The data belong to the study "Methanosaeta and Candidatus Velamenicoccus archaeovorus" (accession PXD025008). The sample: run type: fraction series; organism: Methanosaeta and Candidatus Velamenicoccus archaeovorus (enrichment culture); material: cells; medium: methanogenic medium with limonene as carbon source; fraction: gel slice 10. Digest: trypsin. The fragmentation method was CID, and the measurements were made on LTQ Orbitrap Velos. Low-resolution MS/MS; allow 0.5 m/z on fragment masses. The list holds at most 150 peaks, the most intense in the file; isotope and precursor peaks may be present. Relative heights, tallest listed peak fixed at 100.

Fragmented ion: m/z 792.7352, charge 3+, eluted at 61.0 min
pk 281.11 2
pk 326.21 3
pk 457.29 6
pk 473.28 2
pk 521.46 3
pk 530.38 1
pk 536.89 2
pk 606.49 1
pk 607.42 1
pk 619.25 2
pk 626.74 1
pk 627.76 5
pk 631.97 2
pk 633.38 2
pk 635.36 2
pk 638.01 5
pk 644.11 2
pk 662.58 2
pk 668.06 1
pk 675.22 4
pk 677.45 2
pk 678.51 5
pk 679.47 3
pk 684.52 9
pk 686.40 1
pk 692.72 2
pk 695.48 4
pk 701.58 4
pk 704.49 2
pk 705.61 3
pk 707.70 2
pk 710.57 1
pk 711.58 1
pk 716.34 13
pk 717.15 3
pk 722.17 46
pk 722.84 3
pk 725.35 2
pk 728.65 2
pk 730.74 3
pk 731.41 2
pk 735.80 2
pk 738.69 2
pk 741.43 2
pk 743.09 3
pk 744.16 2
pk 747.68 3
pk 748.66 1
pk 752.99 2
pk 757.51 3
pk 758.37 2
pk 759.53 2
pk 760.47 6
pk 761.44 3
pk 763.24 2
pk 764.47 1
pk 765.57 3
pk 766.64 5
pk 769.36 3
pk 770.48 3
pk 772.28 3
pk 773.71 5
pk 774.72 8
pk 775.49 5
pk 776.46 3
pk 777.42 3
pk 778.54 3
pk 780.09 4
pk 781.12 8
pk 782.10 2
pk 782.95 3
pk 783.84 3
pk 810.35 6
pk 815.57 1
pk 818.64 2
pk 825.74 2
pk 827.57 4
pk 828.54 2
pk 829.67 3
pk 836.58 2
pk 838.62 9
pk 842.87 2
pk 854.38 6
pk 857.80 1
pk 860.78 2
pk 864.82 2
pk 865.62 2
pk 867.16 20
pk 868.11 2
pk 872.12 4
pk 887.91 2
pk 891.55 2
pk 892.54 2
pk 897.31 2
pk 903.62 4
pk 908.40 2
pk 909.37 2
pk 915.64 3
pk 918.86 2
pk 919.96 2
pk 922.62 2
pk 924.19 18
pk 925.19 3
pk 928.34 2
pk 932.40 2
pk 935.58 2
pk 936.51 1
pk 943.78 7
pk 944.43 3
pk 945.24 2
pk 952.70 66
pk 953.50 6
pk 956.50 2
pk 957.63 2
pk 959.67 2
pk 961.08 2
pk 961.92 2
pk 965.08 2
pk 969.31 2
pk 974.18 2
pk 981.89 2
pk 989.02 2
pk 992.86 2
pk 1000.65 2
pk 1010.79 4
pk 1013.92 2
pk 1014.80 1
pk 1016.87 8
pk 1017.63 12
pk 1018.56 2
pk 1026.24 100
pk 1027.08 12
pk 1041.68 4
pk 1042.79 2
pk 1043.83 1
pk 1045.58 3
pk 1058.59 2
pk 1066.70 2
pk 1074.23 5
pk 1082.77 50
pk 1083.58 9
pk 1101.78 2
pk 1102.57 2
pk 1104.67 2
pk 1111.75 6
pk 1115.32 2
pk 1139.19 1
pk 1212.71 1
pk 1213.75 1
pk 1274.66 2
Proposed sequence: VLIFGNGGSAADSQHFATELVSR [confident, 99%]
Modifications: none
Monoisotopic mass: 2375.1870 Da
Explained intensity: 47%
Order taken from the database: V1-L2, G8-A11, S13-R23
Marked peaks:
638.01: y11²⁺
695.48: y12²⁺ +D
838.62: y16²⁺
867.16: y17²⁺ +G
924.19: y18²⁺ +N
952.70: y19²⁺ +G
1026.24: y20²⁺ +F
1082.77: y21²⁺ +I
722.17: y21³⁺
326.21: b3 +VLI
473.28: b4 +F
684.52: y20³⁺ or b7-NH3
716.34: y21-H2O³⁺ or y21-NH3³⁺